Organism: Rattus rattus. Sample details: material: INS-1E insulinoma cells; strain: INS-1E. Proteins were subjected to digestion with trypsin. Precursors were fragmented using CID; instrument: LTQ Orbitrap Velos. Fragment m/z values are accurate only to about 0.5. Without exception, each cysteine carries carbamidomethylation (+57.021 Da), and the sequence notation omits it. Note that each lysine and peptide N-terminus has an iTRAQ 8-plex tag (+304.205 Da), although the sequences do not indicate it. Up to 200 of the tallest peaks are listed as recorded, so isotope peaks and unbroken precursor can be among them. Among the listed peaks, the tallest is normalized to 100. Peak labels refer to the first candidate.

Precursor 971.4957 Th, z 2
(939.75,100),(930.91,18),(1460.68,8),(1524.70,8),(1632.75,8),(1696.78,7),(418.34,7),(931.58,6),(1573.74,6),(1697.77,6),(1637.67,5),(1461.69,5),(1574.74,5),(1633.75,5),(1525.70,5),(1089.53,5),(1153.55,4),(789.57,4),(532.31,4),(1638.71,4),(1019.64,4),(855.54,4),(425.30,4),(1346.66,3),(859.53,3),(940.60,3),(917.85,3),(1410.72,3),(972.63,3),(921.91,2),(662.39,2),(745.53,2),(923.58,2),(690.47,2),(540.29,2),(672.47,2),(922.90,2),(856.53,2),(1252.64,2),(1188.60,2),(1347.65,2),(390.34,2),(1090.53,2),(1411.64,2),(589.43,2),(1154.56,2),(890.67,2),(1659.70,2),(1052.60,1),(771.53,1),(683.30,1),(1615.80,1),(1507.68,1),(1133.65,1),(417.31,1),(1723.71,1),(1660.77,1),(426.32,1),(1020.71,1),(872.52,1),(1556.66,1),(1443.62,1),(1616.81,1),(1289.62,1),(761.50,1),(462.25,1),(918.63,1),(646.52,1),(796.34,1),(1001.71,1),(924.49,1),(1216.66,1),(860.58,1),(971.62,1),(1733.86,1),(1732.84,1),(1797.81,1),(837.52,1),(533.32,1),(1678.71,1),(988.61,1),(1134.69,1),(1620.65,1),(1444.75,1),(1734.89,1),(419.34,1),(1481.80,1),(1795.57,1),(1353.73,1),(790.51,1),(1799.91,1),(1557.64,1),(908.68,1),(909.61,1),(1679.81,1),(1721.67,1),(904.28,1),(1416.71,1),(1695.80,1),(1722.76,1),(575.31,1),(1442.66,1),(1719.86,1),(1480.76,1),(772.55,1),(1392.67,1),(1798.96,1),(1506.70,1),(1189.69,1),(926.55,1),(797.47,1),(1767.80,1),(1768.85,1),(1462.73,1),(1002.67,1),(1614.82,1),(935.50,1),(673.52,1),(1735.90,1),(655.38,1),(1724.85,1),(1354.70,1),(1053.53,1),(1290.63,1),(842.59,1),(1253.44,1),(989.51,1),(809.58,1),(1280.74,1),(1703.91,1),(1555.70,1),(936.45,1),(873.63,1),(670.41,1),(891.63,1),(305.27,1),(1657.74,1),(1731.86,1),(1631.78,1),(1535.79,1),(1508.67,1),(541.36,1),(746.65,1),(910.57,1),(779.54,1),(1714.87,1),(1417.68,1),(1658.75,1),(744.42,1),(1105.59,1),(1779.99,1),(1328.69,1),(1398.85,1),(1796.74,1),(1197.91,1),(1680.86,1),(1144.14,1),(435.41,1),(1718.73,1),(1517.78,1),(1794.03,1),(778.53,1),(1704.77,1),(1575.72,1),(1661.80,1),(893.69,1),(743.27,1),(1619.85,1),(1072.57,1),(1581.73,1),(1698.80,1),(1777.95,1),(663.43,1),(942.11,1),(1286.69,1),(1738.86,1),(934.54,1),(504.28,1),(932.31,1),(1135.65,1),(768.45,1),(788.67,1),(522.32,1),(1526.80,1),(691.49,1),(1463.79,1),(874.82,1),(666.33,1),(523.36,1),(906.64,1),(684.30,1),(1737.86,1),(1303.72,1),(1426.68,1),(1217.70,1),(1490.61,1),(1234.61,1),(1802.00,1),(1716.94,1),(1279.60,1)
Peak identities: y(14) = 1524.70 | b(13) = 1696.78 | b(1) = 418.34 | b(13) isotope = 1697.77 | y(14) isotope = 1525.70 | y(10) = 1153.55 | b(5) = 789.57 | b(2) = 532.31 | b(7) = 1019.64 | y(13) = 1410.72 | y(6) = 662.39 | y(8) = 923.58 | b(4) = 690.47 | b(4)-H2O = 672.47 | y(13) isotope = 1411.64 | y(10) isotope = 1154.56 | b(7) isotope = 1020.71 | y(8) isotope = 924.49 | b(2) isotope = 533.32 | b(1) isotope = 419.34 | b(5) isotope = 790.51 | b(4)-H2O isotope = 673.52 | y(6) isotope = 663.43 | b(4) isotope = 691.49
Putative peptide: INGTVTENM[+15.9949]SLTDAR
Estimated probability: 0.99
PTMs: oxidation on M9; Calculated mass: 1940.9780 Da; Cleavages seen: 7 of 14; Precursor neutral mass: 1940.977 Da; Stretches of unproven order: G3-T4, T6-E7, N8-M9, S10-D13, A14-R15